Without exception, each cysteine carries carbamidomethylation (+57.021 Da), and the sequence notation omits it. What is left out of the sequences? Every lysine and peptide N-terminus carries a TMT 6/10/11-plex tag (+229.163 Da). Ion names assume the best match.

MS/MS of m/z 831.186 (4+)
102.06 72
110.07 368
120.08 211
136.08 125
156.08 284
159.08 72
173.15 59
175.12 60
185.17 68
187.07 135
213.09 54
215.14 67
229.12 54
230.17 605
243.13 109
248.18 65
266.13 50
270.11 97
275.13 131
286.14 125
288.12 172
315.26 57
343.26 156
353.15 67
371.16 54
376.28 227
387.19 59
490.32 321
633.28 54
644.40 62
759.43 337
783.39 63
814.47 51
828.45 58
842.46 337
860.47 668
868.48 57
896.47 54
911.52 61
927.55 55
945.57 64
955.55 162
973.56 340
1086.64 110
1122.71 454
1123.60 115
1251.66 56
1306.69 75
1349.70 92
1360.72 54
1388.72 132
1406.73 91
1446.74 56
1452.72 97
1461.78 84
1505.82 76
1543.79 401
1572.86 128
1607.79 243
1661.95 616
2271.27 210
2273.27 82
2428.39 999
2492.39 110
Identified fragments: 156.08 (y1) | 633.28 (y5) | 1607.79 (y11) | 343.26 (b1) | 490.32 (b2) | 644.40 (b4) | 759.43 (b5) | 860.47 (b6) | 973.56 (b7) | 1086.64 (b8) | 275.13 (y2-H2O) | 1446.74 (y10-CH4SO) | 1543.79 (y11-CH4SO) | 842.46 (b6-H2O) | 955.55 (b7-H2O) | 315.26 (a1) | 945.57 (a7) | 270.11 (internal PGD) | 286.14 (internal GEV) | 288.12 (internal ETG) | 371.16 (internal PGDT) | 387.19 (internal GDTI) | 828.45 (internal PPM(ox)KE) | 102.06 (imm. E) | 110.07 (imm. H) | 120.08 (imm. F) | 230.17 (whole tag)
Matches: {"IFPGDTILETGEVIPPM(ox)KEFPDQHH": "90%"}
Modifications: oxidation on M17
Matched intensity: 53%
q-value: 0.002
From protein: NADH dehydrogenase [ubiquinone] 1 beta subcomplex subunit 6 (NDUFB6, O95139)
Species: Homo sapiens
Neutral mass: 3320.715 Da

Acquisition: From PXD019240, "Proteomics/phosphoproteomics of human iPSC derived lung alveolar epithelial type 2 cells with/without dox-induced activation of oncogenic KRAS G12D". Species: Homo sapiens. Conditions of this sample: strain: iPSC line with NKX2-1 GFP and SFTPC tdTomato reporters; material: iPSC-derived alveolar epithelial type 2 cells; genotype: doxycycline-inducible KRAS G12D in AAVS1; extract: whole proteome; tmt mix: doxycycline vs vehicle. Digestion protease: trypsin. Measured on Q Exactive HF-X. The software merged each recognised isotope cluster into one peak at charge 1.